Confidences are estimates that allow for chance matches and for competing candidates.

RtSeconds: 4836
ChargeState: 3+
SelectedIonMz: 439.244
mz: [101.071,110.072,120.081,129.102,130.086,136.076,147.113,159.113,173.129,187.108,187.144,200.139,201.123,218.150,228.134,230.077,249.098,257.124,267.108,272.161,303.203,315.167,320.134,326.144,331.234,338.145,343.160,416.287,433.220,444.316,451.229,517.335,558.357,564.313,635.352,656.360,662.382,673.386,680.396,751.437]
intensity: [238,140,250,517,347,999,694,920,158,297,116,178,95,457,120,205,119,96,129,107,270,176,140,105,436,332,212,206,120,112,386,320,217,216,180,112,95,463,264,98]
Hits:
- SVQGASLDNILAK (0.99)
Explained intensity: 56%; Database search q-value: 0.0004; Order not fixed by the main ion series: S1-V2, G4-L7
Fragment ions: 101.071 [Imm-Q], 129.102 [y1-H2O+], 130.086 [y1-NH3+], 147.113 [y1+], 159.113 [a2+], 187.108 [b2+], 200.139 [y2-H2O+], 201.123 [y2-NH3+], 218.150 [y2+], 228.134 [int. VQ], 230.077 [int. DN], 257.124 [int. QGA], 272.161 [int. ASL], 315.167 [b3+], 331.234 [y3+], 343.160 [int. LDN], 444.316 [y4+], 558.357 [y5+], 656.360 [y6-NH3+], 673.386 [y6+]

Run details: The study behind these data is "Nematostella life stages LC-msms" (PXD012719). The sample was obtained from Nematostella vectensis. enzyme=trypsin. Fragmentation: HCD; instrument: Q Exactive.